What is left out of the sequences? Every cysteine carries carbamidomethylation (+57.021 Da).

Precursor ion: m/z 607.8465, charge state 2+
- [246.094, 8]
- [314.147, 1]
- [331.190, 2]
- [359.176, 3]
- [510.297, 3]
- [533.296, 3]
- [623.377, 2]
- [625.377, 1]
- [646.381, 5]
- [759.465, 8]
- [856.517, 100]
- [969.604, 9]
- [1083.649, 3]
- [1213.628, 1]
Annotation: 533.296 [y5+], 646.381 [y6+], 759.465 [y7+], 856.517 [y8+], 969.604 [y9+], 1083.649 [y10+], 246.094 [b2+], 359.176 [b3+], 510.297 [internal-PLIAD], 623.377 [internal-PLIADI]
Best hit: MNIPLIADISK
Estimated probability: 99%
Formula: C54H95N13O16S | Precursor mass error: +3.6 ppm | Bond coverage: 6 of 10 | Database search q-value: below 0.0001

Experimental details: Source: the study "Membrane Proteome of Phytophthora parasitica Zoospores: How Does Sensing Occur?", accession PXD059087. Source organism: Phytophthora nicotianae. Sample conditions: material: zoospore flagella membrane fraction; time: zoospore stage; medium: V8 liquid medium, then 2% water agar for 7 days, zoospores released in water; extract: membrane-enriched (Mem-PER), SDS-PAGE gel band in-gel tryptic digest. Cleaved with trypsin. What were the spectra measured on? timsTOF Pro.